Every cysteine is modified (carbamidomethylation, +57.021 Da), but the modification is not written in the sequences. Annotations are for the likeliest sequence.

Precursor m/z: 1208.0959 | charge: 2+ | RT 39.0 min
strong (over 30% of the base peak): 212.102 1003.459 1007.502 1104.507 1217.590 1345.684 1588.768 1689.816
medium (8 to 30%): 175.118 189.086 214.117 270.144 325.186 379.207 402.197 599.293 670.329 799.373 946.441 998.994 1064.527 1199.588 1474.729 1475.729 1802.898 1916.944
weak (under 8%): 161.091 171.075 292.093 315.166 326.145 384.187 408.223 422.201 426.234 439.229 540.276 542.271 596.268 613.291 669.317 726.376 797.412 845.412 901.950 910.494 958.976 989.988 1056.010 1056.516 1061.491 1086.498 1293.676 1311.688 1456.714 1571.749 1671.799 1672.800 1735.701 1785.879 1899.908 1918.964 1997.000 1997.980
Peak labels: y1 = 175.118; y3 = 379.207; y4 = 542.271; y5 = 599.293; y6 = 670.329; y7 = 799.373; y8 = 946.441; y9 = 1003.459; y10 = 1104.507; y11 = 1217.590; y12 = 1345.684; y13 = 1474.729; y14 = 1588.768; y15 = 1689.816; y15(2+) = 845.412; y16 = 1802.898; y16(2+) = 901.950; y17 = 1916.944; y17(2+) = 958.976; y18(2+) = 1007.502; y19(2+) = 1064.527; b2 = 189.086; b4 = 402.197; b6 = 613.291; b7 = 726.376; b12 = 1311.688; y10-H2O = 1086.498; y13-H2O = 1456.714; y14-NH3 = 1571.749; y15-H2O = 1671.799; y15-NH3 = 1672.800; y16-NH3 = 1785.879; y17-NH3 = 1899.908; y18-NH3(2+) = 998.994; y19-NH3(2+) = 1056.010; b2-H2O = 171.075; b3-H2O = 270.144; b4-H2O = 384.187; b6-NH3 = 596.268; b12-H2O = 1293.676; a2 = 161.091; precursor-NH3(2+) = 1199.588; internal-NP = 212.102; internal-VN = 214.117; internal-TVN = 315.166; internal-PNL = 325.186; internal-NPN = 326.145; internal-PNLT = 426.234; internal-NPNL = 439.229; internal-PNLTN = 540.276; internal-PNLTNE = 669.317; y19-NH3(2+)+i = 1056.516; y13+i = 1475.729
Rank 1: STVNPNLTNEKITGFEAGYGFR
Confidence in the match: confident
Lower-ranked matches: -
Modifications: none; Formula: C107H163N29O35; Precursor mass error: -3.9 ppm; Intensity explained: 94%; Source protein: SusC-like TonB-dependent receptor (Fjoh_0736, A5FLZ8); Protein positions: 668-689; Species: Flavobacterium johnsoniae; Residues the ladder does not order: S1-T2, G20-F21

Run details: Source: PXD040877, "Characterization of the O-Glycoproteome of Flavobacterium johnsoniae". Taxonomy: Flavobacterium johnsoniae UW101. Recorded for this sample: strain: UW101; extract: SDS-PAGE gel bands, trypsin digest. The proteins were cleaved with trypsin. Measurements were performed with Orbitrap Fusion Lumos as the instrument.